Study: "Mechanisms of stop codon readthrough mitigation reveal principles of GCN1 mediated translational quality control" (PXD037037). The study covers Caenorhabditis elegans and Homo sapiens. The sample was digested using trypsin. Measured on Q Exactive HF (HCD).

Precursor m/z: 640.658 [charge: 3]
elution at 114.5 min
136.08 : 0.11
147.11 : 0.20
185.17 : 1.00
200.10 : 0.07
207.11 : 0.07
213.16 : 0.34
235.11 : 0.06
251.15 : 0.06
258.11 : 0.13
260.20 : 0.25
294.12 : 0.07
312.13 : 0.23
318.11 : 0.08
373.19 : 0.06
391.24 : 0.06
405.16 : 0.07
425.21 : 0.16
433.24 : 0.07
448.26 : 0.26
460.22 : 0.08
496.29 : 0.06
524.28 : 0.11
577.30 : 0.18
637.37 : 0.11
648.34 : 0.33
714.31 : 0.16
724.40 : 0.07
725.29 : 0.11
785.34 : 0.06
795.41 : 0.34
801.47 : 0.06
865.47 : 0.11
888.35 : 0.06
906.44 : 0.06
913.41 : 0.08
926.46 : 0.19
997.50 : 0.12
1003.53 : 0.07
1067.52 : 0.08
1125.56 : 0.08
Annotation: 147.11 y1; 185.17 a2; 200.10 AQ internal; 213.16 b2; 251.15 HL internal; 258.11 AEG internal; 260.20 y2; 294.12 SSH-H2O internal; 312.13 SSH internal; 318.11 EGM internal; 391.24 y3; 425.21 SSHL internal; 448.26 y4; 496.29 a5; 524.28 b5; 577.30 y5; 637.37 b6; 648.34 y6; 724.40 b7; 795.41 y7; 906.44 y8-NH3; 926.46 b9; 997.50 b10; 1125.56 b11
Possible identities:
1) LVSSHLSSDAQFAEGMLK	firm, 99%
Elemental formula: C83H134N22O28S | Calculated mass: 1918.9459 Da | Cleavages seen: 13 of 17 | Source protein: 26S proteasome non-ATPase regulatory subunit 3 (rpn-3, Q04908) | Residues: 76-93 | Measured neutral mass: 1918.952 Da | Order taken from the database: L1-V2, S3-H5, S8-D9